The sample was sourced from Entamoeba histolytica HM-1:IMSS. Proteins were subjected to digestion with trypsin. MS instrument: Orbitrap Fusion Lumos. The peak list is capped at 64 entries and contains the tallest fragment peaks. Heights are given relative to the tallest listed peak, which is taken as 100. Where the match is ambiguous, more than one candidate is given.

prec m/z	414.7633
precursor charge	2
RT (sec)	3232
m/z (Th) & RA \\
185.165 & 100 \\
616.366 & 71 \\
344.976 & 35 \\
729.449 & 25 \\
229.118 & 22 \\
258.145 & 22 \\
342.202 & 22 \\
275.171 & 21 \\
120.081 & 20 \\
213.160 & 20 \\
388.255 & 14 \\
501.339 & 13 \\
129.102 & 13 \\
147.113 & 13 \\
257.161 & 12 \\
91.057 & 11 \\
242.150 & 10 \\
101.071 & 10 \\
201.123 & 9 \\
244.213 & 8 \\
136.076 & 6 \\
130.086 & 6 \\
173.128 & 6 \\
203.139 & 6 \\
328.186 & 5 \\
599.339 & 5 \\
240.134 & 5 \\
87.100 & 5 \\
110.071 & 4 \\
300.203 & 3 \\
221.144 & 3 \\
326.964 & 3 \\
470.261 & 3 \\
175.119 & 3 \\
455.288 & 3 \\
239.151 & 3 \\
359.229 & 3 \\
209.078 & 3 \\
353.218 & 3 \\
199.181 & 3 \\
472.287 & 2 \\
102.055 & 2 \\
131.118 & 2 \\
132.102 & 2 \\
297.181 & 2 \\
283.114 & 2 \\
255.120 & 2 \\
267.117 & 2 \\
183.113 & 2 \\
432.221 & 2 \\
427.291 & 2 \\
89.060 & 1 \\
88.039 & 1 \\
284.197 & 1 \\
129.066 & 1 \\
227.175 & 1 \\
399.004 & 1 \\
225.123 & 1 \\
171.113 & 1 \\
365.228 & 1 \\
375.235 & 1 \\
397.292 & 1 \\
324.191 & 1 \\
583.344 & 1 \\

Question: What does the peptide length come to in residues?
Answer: It contains 7 residues.

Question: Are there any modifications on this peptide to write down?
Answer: No modifications to list.

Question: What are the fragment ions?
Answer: y1 (147.11), y2 (275.17), y3 (388.26), y4 (501.34), y5 (616.37), y6 (729.45), y6²⁺ (365.23), b2 (213.16), b3 (328.19), y1-H2O (129.10), y1-NH3 (130.09), y2-H2O (257.16), y2-NH3 (258.15), y5-NH3 (599.34), a2 (185.17), int LI-CO (199.18), int ID-CO (201.12), int LI (227.18), int ID (229.12), int IQ (242.15), int IDL (342.20), int IDLI (455.29), int DLIQ (470.26), Imm-D (88.04), Imm-Q (101.07)

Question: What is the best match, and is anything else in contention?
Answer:
- VIDLIQK: 99%

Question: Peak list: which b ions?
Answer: b2 and b3.

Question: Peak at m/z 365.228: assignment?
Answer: The peak at m/z 365.228 is assigned to y6²⁺, which represents the last 6 residues (IDLIQK), charge 2+.

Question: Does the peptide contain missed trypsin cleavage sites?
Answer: There are none.

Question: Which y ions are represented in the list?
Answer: y1, y2, y3, y4, y5 and y6.